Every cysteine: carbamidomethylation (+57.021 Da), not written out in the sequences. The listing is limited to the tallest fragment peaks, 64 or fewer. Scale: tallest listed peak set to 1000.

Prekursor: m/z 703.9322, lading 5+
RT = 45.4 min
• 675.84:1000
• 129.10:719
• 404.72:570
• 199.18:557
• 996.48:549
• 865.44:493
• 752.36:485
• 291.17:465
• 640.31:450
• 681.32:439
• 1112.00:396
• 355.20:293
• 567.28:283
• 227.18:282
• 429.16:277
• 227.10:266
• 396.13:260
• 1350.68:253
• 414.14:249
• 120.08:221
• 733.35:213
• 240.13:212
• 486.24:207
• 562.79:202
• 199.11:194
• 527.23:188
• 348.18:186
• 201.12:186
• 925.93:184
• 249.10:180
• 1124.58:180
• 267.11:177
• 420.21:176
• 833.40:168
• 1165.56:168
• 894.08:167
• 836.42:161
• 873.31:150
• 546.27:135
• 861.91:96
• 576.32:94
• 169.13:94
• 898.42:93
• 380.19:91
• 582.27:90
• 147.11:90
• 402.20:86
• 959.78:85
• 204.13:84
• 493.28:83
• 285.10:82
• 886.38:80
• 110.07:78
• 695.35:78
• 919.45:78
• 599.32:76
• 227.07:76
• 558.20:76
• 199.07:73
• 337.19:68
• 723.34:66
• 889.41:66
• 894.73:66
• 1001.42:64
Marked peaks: 147.11 [y1 +K], 204.13 [y2 +G], 291.17 [y3 +S], 420.21 [y4 +E], 567.28 [y5 +F], 681.32 [y6 +N], 752.36 [y7 +A], 865.44 [y8 +L], 996.48 [y9 +M], 1124.58 [y10 +K], 562.79 [y10++], 1350.68 [y12 +PE], 675.84 [y12++], 733.35 [y13++ +D], 833.40 [y15++ +AE], 1112.00 [y20++], 894.08 [y24+++], 227.18 [b2 +IL], 493.28 [b4 +EH], 640.31 [b5 +M(ox)], 836.42 [b7 +PV], 1165.56 [b10 +SNQ], 925.93 [b16++], 129.10 [y1-H2O], 402.20 [y4-H2O], 889.41 [y16-NH3++], 576.32 [b5-CH4SO], 199.18 [a2], 199.11 [int(PE-CO)], 227.10 [int(PE)], 249.10 [int(EH-H2O)], 267.11 [int(EH)], 285.10 [int(HM(ox))], 337.19 [int(PEK-H2O)], 355.20 [int(PEK)], 380.19 [int(LEH)], 396.13 [int(EHM(ox)-H2O)], 414.14 [int(EHM(ox))], 429.16 [int(PDTD)], 486.24 [int(PEKM)], 527.23 [int(LEHM(ox))], 558.20 [int(PDTDE)], 599.32 [int(PEKML)], 110.07 [immonium H], 120.08 [immonium F]
Proposed sequence: ILEHM(ox)PVSNQKPDTDEAEDPEKMLANFESGK
Assignment confidence: 99%
Formula: C149H235N39O55S2 | Monoisotopic mass: 3514.6232 Da | Precursor error: +0.4 ppm | Intensity explained: 82% | Source protein: Probable ATP-dependent RNA helicase DDX23 (DDX23, Q9BUQ8) | Neutral mass: 3514.625 Da | Order not shown by the fragments: E3-H4, P6-V7, S8-Q10, P12-E16, A17-E18, P20-E21

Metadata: Source organism: Homo sapiens. Protease for the digest: trypsin. The spectra were recorded with HCD fragmentation.